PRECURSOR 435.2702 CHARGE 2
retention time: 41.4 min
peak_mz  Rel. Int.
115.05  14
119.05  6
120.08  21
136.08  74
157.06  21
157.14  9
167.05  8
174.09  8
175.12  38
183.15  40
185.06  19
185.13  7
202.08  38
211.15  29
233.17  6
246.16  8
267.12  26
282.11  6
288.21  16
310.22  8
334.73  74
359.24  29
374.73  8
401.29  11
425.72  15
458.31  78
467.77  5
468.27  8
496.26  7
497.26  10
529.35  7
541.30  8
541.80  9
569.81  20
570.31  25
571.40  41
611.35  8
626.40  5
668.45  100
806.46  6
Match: SNPLVLAR (prob. 99%)
Modifications: none
Elemental formula: C38H68N12O11
Calculated monoisotopic mass: 868.5131 Da
Precursor error: +14.7 ppm
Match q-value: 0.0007
Precursor neutral mass: 868.526 Da
Residues the ladder does not order: S1-N2
Annotated peaks:
157.14  LA-CO internal
174.09  a2
175.12  y1
183.15  PL-CO internal
185.06  b2-NH3
185.13  LA internal
202.08  b2
211.15  PL internal
246.16  y2
282.11  b3-NH3
310.22  PLV internal
334.73  y6++
359.24  y3
458.31  y4
571.40  y5
668.45  y6

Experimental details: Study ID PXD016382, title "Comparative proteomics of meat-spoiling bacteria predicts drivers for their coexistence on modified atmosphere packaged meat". Experimental condition: material: bacterial cells; medium: meat simulation medium; time: exponential growth phase. Cleavage enzyme: trypsin. Which instrument and fragmentation? Q Exactive HF-X and HCD.